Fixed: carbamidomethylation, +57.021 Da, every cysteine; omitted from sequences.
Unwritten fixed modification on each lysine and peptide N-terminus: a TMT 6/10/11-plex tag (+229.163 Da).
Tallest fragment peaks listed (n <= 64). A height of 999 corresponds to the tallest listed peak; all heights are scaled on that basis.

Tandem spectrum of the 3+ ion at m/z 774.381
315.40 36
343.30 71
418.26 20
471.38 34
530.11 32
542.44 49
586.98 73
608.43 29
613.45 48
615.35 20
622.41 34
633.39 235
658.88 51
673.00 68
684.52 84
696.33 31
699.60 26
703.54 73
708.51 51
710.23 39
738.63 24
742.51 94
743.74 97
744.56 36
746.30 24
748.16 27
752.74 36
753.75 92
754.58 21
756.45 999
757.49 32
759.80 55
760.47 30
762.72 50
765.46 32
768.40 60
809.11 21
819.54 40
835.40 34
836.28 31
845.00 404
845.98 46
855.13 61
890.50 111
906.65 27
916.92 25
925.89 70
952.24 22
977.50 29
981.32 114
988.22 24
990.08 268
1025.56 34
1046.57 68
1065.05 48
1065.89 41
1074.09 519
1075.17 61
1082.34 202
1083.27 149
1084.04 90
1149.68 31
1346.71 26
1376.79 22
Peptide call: unidentified
Observed mass: 2320.121 Da

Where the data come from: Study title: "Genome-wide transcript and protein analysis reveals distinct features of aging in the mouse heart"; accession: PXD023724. Organism of origin: Mus musculus. Conditions of this sample: strain: Diversity Outbred; material: heart; mixed in run: 10 mice of ages 6, 12 and 18 months, both sexes. Protease for the digest: trypsin. Acquisition details: instrument Orbitrap Fusion, fragmentation CID. Fragment tolerance: 0.5 m/z.